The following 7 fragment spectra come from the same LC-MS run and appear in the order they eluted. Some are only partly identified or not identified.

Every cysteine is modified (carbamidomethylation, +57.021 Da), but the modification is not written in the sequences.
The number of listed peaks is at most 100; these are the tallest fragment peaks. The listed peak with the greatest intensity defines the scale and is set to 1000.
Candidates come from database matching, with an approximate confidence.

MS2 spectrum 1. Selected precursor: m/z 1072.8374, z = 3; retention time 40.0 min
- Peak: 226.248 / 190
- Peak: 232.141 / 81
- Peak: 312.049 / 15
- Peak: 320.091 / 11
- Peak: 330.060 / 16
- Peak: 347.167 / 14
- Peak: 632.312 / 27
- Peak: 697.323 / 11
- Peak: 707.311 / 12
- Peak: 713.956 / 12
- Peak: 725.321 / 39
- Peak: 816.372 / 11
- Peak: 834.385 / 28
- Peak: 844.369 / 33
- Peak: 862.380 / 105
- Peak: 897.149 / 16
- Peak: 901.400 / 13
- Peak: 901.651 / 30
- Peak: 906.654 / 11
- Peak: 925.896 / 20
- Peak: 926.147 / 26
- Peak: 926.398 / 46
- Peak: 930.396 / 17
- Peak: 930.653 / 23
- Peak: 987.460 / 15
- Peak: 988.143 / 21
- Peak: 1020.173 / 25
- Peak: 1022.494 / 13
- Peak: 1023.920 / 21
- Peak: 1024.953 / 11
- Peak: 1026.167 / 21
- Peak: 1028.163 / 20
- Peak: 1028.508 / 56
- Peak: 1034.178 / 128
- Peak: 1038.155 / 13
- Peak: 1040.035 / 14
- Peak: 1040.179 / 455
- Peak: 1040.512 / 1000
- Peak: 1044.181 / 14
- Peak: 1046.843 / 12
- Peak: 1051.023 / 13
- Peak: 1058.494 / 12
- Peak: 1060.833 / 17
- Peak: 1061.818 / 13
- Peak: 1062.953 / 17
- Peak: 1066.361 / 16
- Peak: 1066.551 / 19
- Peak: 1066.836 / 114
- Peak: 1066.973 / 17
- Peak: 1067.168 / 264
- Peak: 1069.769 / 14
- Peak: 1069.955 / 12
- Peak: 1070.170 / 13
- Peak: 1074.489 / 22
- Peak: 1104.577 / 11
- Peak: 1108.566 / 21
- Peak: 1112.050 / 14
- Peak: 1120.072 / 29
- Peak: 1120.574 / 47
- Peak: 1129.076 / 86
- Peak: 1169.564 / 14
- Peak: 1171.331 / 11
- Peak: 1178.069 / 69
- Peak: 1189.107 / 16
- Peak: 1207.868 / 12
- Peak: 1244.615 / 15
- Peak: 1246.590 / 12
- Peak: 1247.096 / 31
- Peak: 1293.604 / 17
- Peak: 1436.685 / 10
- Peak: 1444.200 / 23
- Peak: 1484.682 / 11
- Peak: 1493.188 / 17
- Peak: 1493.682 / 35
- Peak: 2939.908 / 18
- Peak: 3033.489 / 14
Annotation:
1040.512  p-H3PO4^3 M+1
1040.179  p-H3PO4^3
1067.168  p-NH3^3
1066.836  p-H2O^3
862.380  b7
1129.076  y21-H3PO4^2
232.141  y2
1178.069  y21^2
725.321  b6
1493.682  b26^2 M+1
844.369  b7-H2O
1247.096  y22^2 M+1
834.385  a7
632.312  y5
1444.200  b26-H3PO4^2
1066.551  b19^2
930.396  y8-H3PO4
1493.188  b26^2
1169.564  b21-H2O^2
347.167  y3
707.311  b6-H2O
1246.590  y22^2
1484.682  b26-NH3^2
697.323  b12^2
Candidates, best first:
1. EQTTQHHPPHISSLVVRPSGS(+79.97)NDREDGR | 80%
2. none of these | 20%

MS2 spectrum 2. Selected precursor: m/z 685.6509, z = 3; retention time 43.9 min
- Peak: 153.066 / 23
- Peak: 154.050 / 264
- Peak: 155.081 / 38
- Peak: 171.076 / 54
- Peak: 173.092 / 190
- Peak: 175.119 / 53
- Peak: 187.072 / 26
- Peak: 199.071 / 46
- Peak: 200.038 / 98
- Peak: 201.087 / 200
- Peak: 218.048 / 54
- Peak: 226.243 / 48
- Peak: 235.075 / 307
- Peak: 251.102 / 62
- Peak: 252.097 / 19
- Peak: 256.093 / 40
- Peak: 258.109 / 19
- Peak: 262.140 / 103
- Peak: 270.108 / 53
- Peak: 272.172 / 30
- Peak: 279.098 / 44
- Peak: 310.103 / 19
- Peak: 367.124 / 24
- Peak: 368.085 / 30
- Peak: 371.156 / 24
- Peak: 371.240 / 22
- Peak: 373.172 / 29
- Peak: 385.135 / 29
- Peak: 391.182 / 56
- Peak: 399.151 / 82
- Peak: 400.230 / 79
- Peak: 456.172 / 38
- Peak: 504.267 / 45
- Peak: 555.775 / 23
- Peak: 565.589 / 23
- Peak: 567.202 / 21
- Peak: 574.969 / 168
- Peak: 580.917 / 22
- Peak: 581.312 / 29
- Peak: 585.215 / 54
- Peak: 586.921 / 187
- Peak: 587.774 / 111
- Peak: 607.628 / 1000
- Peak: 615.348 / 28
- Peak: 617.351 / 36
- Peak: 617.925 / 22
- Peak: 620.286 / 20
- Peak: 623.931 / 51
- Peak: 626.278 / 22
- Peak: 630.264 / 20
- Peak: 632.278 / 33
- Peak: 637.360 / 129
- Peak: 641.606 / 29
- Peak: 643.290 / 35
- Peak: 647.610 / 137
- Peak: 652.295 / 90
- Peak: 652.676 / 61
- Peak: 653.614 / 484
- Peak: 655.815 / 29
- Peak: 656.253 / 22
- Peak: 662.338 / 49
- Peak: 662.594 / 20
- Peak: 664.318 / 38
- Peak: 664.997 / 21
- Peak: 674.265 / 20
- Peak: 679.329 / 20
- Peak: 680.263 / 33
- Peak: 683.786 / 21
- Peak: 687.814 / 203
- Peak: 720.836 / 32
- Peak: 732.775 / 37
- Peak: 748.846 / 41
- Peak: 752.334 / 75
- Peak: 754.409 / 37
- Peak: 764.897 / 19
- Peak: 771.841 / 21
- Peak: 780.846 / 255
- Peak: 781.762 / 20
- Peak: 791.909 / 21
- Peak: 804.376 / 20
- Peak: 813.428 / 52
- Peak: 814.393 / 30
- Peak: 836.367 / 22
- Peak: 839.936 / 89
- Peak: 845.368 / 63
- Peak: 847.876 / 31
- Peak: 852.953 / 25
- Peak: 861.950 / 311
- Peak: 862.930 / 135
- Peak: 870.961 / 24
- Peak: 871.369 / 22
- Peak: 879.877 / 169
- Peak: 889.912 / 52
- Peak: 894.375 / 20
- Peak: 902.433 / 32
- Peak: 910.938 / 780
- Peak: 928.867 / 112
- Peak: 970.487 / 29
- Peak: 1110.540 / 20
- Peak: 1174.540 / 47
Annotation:
607.628  y15^3
910.938  y15^2
861.950  y15-H3PO4^2
235.075  b2
400.230  y3
171.076  b2-CH4SO
175.119  y1
813.428  y14-H3PO4^2
664.318  p-CH4SO^3
720.836  y11^2
902.433  y15-NH3^2
764.897  y13-H3PO4^2
Candidates, best first:
1. SM(+15.99)PPSVVYEQRPTS(+79.97)PQR | 80%
2. SM(+15.99)PPSVVYEQRPT(+79.97)SPQR | 10%

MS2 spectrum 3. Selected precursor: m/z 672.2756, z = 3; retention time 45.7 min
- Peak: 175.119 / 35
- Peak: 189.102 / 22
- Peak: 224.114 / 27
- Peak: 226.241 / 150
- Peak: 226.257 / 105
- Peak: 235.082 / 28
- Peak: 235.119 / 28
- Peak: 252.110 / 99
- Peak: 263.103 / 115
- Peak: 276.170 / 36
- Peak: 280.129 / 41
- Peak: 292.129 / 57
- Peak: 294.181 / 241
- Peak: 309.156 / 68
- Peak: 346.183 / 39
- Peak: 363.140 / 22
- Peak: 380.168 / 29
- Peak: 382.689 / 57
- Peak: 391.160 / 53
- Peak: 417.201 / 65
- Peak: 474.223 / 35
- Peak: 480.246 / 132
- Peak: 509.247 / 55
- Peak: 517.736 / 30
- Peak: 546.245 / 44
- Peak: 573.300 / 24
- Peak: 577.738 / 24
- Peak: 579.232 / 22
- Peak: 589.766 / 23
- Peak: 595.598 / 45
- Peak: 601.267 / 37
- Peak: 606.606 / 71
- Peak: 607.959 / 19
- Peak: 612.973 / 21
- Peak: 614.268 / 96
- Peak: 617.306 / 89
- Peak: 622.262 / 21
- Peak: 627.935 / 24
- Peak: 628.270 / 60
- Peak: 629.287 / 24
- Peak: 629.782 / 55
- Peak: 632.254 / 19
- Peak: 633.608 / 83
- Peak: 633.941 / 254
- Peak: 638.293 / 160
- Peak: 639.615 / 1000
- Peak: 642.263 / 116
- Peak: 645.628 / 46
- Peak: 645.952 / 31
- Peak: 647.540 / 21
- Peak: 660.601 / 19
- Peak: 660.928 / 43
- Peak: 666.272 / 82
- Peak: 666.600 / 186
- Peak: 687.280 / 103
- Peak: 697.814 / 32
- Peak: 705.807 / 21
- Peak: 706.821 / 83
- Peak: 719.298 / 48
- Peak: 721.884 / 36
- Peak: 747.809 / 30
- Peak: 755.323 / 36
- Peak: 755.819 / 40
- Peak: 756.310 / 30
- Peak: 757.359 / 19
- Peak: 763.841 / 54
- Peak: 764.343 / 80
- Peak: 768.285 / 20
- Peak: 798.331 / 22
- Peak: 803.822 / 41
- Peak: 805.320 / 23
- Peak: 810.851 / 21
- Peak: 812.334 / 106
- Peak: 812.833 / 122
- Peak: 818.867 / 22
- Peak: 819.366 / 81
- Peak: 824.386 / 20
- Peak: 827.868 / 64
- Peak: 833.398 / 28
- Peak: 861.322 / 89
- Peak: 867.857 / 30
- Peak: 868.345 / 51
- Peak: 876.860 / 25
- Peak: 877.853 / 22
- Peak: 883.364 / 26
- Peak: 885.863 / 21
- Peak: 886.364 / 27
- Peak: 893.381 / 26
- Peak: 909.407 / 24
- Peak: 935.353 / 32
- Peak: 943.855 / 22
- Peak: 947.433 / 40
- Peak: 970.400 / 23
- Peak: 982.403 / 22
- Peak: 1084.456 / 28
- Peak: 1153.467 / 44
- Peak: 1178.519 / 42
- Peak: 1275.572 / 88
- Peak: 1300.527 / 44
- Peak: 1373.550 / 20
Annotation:
639.615  p-H3PO4^3
294.181  y2
666.600  p-NH3^3
638.293  y12-H3PO4^2
480.246  y4
812.833  y14^2
642.263  b5
263.103  b2
812.334  b15-H3PO4^2
687.280  y12^2
252.110  internal NH
614.268  a5
617.306  y5
861.322  b15^2
1275.572  y12-H3PO4
706.821  y13-H3PO4^2
666.272  p-H2O^3
764.343  y14-H3PO4^2 M+1
309.156  y5^2
417.201  y7-H3PO4^2
827.868  y15-H3PO4^2
382.689  y6^2
292.129  internal YQ
763.841  y14-H3PO4^2
391.160  b3
868.345  y15-NH3^2
719.298  b13-H3PO4^2
1300.527  b12-H3PO4
1153.467  b11-H3PO4
546.245  y10-H3PO4^2
1178.519  y11-H3PO4
803.822  y14-H2O^2
755.819  y13^2
947.433  y8-H3PO4
276.170  y2-H2O
474.223  y8-H3PO4^2
747.809  b14-H3PO4^2
867.857  y15-H2O^2
517.736  y9-H3PO4^2
380.168  internal QNH
235.119  internal HP
1084.456  b10
833.398  y7-H3PO4
224.114  internal NH-CO
886.364  b16-H3PO4^2 M+1
883.364  b8
876.860  y15^2
909.407  y16-H3PO4^2
970.400  b9
589.766  y11-H3PO4^2
885.863  b16-H3PO4^2
1373.550  y12
768.285  b13^2
Candidates, best first:
1. (+42.01)-GYQNHPSGSNS(+79.97)FHGEFK | 99%
Calculated mass: 2013.8007 Da; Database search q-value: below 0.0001; Residues the ladder does not order: G1-Y2, P6-G8, G14-E15, F16-K17

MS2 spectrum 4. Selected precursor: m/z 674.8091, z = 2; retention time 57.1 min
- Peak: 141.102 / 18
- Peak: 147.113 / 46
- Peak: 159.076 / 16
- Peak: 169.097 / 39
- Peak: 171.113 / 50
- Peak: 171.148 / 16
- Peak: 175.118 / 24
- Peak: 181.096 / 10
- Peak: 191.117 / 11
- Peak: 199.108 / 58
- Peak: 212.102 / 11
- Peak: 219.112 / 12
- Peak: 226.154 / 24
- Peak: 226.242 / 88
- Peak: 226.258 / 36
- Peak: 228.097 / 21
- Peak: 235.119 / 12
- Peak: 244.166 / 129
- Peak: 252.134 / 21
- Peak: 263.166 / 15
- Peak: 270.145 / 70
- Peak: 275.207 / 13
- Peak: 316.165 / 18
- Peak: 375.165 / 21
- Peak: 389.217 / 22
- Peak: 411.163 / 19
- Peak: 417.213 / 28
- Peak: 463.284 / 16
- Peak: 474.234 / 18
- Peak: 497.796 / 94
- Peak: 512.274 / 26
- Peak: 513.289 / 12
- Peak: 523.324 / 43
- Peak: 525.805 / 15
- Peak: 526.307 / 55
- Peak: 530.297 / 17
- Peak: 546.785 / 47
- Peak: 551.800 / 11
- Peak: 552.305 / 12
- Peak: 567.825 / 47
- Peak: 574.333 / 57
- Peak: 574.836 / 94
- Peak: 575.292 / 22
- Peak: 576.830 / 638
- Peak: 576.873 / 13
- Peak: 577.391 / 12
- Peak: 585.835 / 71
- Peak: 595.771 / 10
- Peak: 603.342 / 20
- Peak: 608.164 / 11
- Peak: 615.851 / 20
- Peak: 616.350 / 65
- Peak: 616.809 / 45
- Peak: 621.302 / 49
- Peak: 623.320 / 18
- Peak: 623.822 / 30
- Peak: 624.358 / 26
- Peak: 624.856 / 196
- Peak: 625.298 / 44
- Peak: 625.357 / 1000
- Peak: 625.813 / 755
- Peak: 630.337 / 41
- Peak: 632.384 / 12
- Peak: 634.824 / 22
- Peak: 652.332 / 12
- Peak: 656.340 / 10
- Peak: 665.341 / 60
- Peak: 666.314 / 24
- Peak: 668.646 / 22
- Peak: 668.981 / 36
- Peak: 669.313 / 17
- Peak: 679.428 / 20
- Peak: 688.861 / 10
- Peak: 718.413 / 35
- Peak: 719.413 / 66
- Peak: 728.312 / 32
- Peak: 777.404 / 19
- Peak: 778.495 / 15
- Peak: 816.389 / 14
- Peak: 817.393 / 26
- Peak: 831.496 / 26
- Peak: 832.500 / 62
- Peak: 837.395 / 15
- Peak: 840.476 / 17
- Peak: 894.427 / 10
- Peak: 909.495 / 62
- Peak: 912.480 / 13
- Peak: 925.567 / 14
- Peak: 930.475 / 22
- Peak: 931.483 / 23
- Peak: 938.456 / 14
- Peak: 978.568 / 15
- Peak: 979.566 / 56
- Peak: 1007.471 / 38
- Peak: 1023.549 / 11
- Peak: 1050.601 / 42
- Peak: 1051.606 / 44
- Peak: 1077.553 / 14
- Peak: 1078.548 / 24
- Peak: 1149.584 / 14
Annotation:
625.813  p-H3PO4^2
244.166  y2
621.302  y5
546.785  y9-H3PO4^2
147.113  y1
523.324  y5-H3PO4
630.337  b6-H3PO4
1007.471  b9-H3PO4
728.312  b6
512.274  y8^2
226.154  y2-H2O
575.292  y10-H3PO4^2
228.097  b3-H3PO4
375.165  b4-H3PO4
679.428  y6-H3PO4
777.404  y6
411.163  y3
474.234  b5-H3PO4
840.476  b8-H3PO4
159.076  b2
463.284  y8-H3PO4^2
778.495  y7-H3PO4
938.456  b8
1149.584  y10-H3PO4
925.567  y8-H3PO4
1023.549  y8
595.771  y9^2
Candidates, best first:
1. TGS(+79.97)FVRPIS(+79.97)PK | 99%
Calculated mass: 1347.5989 Da; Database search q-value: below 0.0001; Residues the ladder does not order: T1-G2, F4-V5, P7-I8

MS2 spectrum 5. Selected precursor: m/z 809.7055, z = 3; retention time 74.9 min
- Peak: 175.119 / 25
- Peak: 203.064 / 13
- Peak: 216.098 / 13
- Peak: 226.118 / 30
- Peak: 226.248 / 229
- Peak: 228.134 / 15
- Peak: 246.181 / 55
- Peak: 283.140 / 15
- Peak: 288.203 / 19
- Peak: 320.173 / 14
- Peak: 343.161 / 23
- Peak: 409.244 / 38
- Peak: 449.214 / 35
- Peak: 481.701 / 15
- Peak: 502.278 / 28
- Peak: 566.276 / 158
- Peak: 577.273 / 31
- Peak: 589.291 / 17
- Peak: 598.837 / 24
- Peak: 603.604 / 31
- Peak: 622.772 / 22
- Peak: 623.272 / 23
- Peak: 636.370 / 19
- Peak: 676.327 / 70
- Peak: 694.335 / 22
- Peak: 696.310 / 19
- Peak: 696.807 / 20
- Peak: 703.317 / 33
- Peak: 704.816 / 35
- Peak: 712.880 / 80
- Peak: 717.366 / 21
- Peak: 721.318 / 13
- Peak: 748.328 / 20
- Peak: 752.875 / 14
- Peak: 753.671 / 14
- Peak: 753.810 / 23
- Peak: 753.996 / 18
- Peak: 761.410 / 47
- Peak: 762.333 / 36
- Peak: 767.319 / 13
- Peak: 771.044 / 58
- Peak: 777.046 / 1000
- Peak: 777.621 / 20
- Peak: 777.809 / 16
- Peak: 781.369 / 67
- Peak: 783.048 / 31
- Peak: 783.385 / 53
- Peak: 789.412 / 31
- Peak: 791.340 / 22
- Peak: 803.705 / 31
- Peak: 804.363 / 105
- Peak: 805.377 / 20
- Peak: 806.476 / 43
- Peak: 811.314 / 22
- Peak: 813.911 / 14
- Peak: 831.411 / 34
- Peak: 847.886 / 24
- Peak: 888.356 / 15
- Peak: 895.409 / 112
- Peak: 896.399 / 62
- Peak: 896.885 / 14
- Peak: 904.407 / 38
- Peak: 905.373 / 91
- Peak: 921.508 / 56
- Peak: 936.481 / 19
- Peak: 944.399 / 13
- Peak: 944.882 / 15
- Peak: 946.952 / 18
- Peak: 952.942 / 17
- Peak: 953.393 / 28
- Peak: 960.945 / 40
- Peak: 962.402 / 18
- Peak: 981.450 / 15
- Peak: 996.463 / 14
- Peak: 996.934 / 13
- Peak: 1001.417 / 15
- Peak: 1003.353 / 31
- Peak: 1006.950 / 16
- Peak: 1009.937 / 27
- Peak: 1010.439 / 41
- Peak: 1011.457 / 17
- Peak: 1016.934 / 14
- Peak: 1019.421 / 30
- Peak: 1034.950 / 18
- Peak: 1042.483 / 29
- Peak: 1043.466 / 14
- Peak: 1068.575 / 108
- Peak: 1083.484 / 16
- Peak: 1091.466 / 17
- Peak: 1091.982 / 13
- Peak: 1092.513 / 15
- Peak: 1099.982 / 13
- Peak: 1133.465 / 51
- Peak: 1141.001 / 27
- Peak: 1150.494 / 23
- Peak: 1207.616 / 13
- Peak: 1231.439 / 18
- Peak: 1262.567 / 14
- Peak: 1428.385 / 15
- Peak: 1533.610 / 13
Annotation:
777.046  p-H3PO4^3
1068.575  y9
905.373  b8-H3PO4
712.880  y13^2
921.508  y8
246.181  y2
1133.465  b11-H3PO4
806.476  y7
1010.439  b18^2 M+1
960.945  b18-H3PO4^2
904.407  b17-H3PO4^2
409.244  y3
762.333  b14-H3PO4^2
449.214  b3
704.816  b13-H3PO4^2
703.317  b6-H3PO4
803.705  p-H2O^3
1003.353  b8
577.273  b4
1019.421  b10-H3PO4
1042.483  b19-H3PO4^2
953.393  b17^2
1009.937  b18^2
1141.001  b20^2
598.837  y10^2
753.810  b13^2
811.314  b14^2
636.370  y5
962.402  b9-H3PO4
1231.439  b11
1091.466  b19^2
481.701  b9-H3PO4^2
1001.417  b18-NH3^2
944.882  b17-NH3^2
228.134  internal LN
813.911  y15^2
320.173  b2
203.064  internal SD
Candidates, best first:
1. RYEQGS(+79.97)SDGGNKFDGLNLYVK | 75%
2. RYEQGSS(+79.97)DGGNKFDGLNLYVK | 25%

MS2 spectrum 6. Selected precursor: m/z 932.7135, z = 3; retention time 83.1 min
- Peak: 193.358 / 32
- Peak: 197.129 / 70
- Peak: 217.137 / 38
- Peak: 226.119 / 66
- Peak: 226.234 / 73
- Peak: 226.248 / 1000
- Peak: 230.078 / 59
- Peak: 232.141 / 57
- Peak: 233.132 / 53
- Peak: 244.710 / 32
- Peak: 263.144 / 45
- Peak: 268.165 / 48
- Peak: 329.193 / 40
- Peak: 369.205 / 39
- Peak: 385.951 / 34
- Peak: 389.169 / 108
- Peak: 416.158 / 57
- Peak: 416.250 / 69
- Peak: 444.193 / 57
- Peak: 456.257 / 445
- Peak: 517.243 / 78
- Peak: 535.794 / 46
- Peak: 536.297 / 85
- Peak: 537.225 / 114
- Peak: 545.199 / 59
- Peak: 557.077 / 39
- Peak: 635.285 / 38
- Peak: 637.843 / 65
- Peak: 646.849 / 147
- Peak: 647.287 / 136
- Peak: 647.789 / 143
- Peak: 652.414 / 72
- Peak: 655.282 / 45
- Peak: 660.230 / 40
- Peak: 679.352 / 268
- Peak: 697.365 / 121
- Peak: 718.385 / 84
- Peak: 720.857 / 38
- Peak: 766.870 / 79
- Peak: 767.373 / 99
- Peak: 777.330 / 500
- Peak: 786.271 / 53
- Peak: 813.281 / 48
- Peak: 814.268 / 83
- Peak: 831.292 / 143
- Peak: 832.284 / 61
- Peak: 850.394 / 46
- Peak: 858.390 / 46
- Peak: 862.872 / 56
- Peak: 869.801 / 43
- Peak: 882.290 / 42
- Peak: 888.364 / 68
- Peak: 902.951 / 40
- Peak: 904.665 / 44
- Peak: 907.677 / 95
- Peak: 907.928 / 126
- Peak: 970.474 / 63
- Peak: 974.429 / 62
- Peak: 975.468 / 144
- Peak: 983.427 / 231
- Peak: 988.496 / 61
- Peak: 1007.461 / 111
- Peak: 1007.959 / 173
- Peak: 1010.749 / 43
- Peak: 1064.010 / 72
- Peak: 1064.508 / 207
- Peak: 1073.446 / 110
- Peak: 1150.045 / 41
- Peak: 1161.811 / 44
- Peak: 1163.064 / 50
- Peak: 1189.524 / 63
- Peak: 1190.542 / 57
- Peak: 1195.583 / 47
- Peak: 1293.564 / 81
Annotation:
777.330  y7
456.257  y4
679.352  y7-H3PO4
983.427  y18^2
647.789  y11^2 M+1
831.292  b7
647.287  y11^2
389.169  y7^2
814.268  b7-NH3
1293.564  y11
517.243  internal PQYQ
888.364  y8-NH3
970.474  y9-H3PO4
974.429  y18-H2O^2
545.199  b4
230.078  b2
416.158  b3
444.193  y8-H2O^2
862.872  y15^2
813.281  b7-H2O
1195.583  y11-H3PO4
263.144  y5-H3PO4^2
660.230  b5
Candidates, best first:
1. DNWEDGNPGSWGTSPQYQPGS(+79.97)PPSR | 99%
Calculated mass: 2795.1249 Da; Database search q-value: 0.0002; Residues the ladder does not order: D1-N2, G6-N7, P8-S10, W11-S14, P15-Q18, P19-S21, P22-R25

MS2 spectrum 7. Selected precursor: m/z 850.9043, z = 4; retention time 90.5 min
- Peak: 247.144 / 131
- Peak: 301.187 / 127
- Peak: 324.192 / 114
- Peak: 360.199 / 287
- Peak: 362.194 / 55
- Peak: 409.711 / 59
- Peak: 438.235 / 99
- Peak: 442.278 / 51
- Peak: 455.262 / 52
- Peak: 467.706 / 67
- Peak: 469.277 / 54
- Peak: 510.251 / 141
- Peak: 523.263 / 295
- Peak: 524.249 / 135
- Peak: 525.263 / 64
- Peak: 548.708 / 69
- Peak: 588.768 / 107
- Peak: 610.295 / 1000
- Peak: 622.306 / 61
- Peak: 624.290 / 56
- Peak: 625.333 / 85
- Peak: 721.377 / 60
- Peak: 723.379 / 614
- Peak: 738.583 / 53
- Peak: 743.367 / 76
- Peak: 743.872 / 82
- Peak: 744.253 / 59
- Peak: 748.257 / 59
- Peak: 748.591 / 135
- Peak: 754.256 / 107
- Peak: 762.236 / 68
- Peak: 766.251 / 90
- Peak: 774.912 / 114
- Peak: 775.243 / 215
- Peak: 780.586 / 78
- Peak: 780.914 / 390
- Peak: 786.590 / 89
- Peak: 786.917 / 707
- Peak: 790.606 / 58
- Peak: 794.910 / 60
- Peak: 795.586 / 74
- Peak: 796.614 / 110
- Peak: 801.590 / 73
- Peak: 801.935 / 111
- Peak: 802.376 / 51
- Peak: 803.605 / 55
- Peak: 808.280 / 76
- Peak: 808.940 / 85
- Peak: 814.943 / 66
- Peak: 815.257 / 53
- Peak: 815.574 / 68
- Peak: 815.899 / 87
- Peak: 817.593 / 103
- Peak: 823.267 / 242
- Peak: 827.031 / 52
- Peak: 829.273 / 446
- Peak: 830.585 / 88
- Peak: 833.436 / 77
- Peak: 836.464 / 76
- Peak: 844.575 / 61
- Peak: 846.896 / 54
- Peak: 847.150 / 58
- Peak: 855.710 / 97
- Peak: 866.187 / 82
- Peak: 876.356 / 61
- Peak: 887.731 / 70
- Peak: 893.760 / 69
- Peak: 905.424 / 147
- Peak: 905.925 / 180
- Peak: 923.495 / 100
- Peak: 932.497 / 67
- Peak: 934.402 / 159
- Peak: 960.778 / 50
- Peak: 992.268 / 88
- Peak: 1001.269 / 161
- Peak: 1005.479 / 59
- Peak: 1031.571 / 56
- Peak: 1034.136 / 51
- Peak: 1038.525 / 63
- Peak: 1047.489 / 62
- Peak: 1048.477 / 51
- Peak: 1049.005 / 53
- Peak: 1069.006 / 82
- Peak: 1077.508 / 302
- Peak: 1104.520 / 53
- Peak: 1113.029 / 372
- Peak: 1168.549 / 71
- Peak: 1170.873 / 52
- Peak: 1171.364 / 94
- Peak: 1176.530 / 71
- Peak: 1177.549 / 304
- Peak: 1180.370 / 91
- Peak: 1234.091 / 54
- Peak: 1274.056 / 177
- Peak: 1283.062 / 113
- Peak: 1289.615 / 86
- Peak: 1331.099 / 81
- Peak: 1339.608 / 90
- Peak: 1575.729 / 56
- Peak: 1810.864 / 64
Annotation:
610.295  y5
723.379  y6
1113.029  y21^2
1177.549  y22^2
1077.508  y20^2
523.263  y4
360.199  y3
905.925  y16^2 M+1
1274.056  b25-H2O^2
934.402  b9
905.424  y16^2
524.249  b10^2
301.187  b3
1283.062  b25^2
588.768  b11^2
923.495  y8
855.710  b25^3
1339.608  b26^2
625.333  b7-H3PO4
1331.099  b26-NH3^2
836.464  y7
1176.530  b11
1168.549  y22-H2O^2
467.706  b9^2
525.263  internal PNIEA
1038.525  y9
1047.489  b10
1005.479  y18^2
624.290  b12^2
1575.729  y14
362.194  y6^2
1234.091  y23^2
469.277  b5
1104.520  y21-NH3^2
1049.005  y19^2
1034.136  y29^3
Candidates, best first:
1. TAKPASS(+79.97)PNIEAGSSLPHSSFSEDSLLSYGQR | 60%
2. TAKPAS(+79.97)SPNIEAGSSLPHSSFSEDSLLSYGQR | 30%

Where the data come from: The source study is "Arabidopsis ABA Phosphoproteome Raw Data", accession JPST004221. Origin (species): Arabidopsis thaliana. Phosphopeptides enriched by HAMMOC (hydroxy acid-modified metal oxide chromatography); label-free quantification by data-dependent acquisition on a Q Exactive. Sample conditions: strain: Col-0; genotype: wild type; material: shoot; treatment: abscisic acid (ABA); dose: 50 µM; time: 90 min; extract: phosphopeptide enrichment (HAMMOC). Protease: trypsin. For these measurements the instrument was Q Exactive and fragmentation was done by HCD.